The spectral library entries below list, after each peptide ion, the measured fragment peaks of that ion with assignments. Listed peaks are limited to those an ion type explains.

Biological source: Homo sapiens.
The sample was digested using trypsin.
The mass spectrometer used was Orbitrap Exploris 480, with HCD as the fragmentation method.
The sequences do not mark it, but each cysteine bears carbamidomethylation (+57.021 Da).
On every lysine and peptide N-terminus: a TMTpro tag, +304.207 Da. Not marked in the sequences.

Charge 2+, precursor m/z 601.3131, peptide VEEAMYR
112.09 15 immonium R-NH3
136.08 54 immonium Y
158.09 26 y1-NH3
175.12 100 y1
305.21 22 tag ion
312.12 9 EEA-H2O internal
321.16 33 y2-NH3
330.13 16 EEA internal
338.18 14 y2
376.29 8 a1
404.28 17 b1
452.20 11 y3-NH3
461.17 4 EEAM internal
469.22 7 y3
533.32 15 b2
540.26 51 y4
634.37 5 a3
662.37 33 b3
669.30 34 y5
705.41 7 a4
733.40 49 b4
798.34 12 y6
836.45 4 a5
864.44 15 b5
Confidence: 99%

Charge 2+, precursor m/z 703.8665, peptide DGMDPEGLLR
112.09 4 immonium R-NH3
157.11 4 y1-H2O
158.09 8 y1-NH3
175.12 41 y1
271.18 4 y2-NH3
284.12 8 PEG internal
288.20 4 y2
305.21 23 tag ion
392.25 6 a1
397.21 6 PEGL internal
420.24 13 b1
458.31 15 y4
666.39 4 y6-H2O
667.38 7 y6-NH3
684.40 100 y6
723.33 25 b4
987.49 13 y9
1006.45 4 b7
Confidence: 99%

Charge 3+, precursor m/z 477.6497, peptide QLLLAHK
110.07 89 immonium H
181.11 6 AH-CO internal
199.18 3 LL-CO internal
209.10 10 AH internal
227.18 3 LL internal
294.69 45 y2 2+
305.21 23 tag ion
322.19 3 LAH internal
330.21 8 y3 2+
405.28 7 a1
433.27 81 b1
451.32 78 y1
518.36 14 a2
546.36 100 b2
570.37 2 y2-H2O
588.38 32 y2
631.45 9 a3
659.45 62 b3
744.53 3 a4
772.53 21 b4
843.56 12 b5
885.58 3 y5
Confidence: 99%